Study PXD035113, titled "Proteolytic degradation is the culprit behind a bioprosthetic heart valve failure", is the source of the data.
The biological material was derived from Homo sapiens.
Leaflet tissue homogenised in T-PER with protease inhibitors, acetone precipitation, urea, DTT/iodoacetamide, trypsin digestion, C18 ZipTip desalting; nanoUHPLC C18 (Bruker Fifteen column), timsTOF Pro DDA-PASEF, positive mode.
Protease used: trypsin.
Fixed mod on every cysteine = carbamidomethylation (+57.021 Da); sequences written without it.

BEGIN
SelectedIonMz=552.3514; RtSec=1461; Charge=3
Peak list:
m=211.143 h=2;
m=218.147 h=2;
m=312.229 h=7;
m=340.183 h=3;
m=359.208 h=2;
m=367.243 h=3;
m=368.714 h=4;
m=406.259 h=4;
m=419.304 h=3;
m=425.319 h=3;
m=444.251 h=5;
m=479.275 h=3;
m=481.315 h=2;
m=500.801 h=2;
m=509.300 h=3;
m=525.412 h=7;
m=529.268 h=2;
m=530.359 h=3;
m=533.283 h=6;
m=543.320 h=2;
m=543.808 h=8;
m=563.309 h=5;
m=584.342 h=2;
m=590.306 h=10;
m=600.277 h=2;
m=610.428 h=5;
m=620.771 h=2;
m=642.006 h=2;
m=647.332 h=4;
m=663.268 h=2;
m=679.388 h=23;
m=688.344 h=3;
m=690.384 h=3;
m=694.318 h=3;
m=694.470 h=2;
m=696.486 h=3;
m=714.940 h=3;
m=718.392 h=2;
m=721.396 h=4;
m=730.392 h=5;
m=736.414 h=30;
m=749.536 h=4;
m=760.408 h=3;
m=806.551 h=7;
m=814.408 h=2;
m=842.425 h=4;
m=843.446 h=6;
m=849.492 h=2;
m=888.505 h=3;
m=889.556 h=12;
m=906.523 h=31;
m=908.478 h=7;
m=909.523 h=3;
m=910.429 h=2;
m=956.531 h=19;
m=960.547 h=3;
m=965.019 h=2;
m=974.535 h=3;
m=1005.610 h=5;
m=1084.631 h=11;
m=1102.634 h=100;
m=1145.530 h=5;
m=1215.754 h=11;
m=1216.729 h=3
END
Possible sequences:
- KVIVIPVGIGPHANLK 90%
PTMs: none
Chemical formula: C78H135N21O18
Mass error: +1.8 ppm
Source protein: von Willebrand factor (VWF, P04275)
Residues: 1408-1423
Organism: Homo sapiens
Observed mass: 1654.032 Da
Order not fixed by the main ion series: K1-I5, P6-V7, P11-K16
Assignments: 211.143 [b2-NH3] | 312.229 [internal VIV] | 368.714 [y7²⁺] | 533.283 [internal PHANL] | 679.388 [y6] | 736.414 [y7] | 749.536 [b7] | 806.551 [b8] | 849.492 [y8] | 906.523 [y9] | 1102.634 [y11]